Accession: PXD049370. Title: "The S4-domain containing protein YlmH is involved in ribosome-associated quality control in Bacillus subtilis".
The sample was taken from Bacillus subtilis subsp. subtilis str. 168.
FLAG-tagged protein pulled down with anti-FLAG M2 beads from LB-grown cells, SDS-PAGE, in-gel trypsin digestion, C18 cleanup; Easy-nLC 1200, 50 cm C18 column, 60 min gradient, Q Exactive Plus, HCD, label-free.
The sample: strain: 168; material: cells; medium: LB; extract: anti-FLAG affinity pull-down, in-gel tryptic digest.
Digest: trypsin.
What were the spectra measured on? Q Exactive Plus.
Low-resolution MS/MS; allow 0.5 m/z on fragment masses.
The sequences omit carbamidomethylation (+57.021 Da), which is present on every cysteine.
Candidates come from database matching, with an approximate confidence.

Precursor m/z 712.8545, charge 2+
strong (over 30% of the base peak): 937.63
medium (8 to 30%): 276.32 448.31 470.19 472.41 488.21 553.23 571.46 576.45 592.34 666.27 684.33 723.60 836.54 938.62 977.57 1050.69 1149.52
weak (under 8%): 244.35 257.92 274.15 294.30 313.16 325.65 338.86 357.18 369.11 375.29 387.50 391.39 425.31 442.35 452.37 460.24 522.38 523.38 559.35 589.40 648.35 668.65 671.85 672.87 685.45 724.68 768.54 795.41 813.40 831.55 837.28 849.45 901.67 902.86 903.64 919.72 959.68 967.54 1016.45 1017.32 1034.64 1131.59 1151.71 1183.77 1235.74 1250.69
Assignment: TGDTITIFQGDTR [0.99]
Mods: none; Chemical formula: C60H97N17O23; Theoretical neutral mass: 1423.6943 Da; Error: +0.1 ppm; Explained intensity: 70%; Backbone bonds with an ion: 10 of 12; Species: Bacillus subtilis; Precursor neutral mass: 1423.694 Da; Residues whose order the peaks leave open: T1-D3
Matched peaks: {"y8": 937.63, "b7-H2O": 684.33, "y2": 276.32, "y7": 836.54, "y5 or y10^2": 576.45, "b5-H2O": 470.19, "b5": 488.21, "y4": 448.31, "y6": 723.60, "y8 13C": 938.62, "y9": 1050.69, "b11": 1149.52, "b9": 977.57, "b6-H2O": 571.46, "b9-H2O": 959.68, "b8-H2O": 831.55, "b8": 849.45, "b4": 375.29, "b6": 589.40, "y5-NH3": 559.35, "b4-H2O": 357.18, "y10": 1151.71, "b7-H2O 13C": 685.45, "b11-H2O": 1131.59, "y3": 391.39, "b3": 274.15, "b10": 1034.64, "b12": 1250.69, "y6 13C": 724.68}